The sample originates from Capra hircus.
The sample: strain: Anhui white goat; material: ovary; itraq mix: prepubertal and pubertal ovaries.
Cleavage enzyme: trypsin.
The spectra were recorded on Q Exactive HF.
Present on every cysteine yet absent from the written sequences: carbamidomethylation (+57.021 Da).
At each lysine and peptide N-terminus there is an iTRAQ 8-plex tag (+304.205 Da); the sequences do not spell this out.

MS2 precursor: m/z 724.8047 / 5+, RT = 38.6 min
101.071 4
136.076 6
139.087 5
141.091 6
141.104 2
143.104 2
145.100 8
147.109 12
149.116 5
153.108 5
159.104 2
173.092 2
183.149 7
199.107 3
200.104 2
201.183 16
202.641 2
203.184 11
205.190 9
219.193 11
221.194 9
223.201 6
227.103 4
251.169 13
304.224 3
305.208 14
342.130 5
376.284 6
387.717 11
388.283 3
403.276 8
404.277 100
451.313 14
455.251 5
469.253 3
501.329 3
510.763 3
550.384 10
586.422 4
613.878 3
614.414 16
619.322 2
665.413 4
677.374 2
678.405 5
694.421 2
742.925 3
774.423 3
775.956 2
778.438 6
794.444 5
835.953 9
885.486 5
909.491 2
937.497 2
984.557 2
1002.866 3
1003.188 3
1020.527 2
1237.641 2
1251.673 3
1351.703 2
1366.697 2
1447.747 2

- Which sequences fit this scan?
  VPIPEDKYTAQVDAEEKEDVK, probability 0.99

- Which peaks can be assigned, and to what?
  - 451.31: y1 +K
- 550.38: y2 +V
- 665.41: y3 +D
- 794.44: y4 +E
- 613.88: y5 2+ +K
- 678.41: y6 2+ +E
- 742.93: y7 2+ +E
- 778.44: y8 2+ +A
- 835.95: y9 2+ +D
- 885.49: y10 2+ +V
- 1002.87: y18 3+
- 404.28: b1 +V
- 501.33: b2 +P
- 614.41: b3 +I
- 694.42: b7 2+
- 775.96: b8 2+ +Y
- 376.28: a1
- 586.42: a3
- 173.09: internal TA
- 199.11: internal PE-CO
- 200.10: internal AQ
- 227.10: internal PE
- 342.13: internal PED
- 677.37: internal EDK
- 774.42: internal PEDK
- 984.56: internal PIPEDK
- 101.07: Imm-Q
- 136.08: Imm-Y
- 305.21: whole tag

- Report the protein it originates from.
  ATP synthase peripheral stalk subunit d, mitochondrial (ATP5PD, A0A452G5E3), residues 80 to 100 (not unique: other genes encoding it, 1).

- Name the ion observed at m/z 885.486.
  What appears at m/z 885.486 is y10 2+, namely the last 10 residues (VDAEEKEDVK), charge 2+.

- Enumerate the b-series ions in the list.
  b1, b2, b3, b7 and b8.

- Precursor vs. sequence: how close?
  That is an error of -5.4 ppm, since the calculated m/z is 724.8086.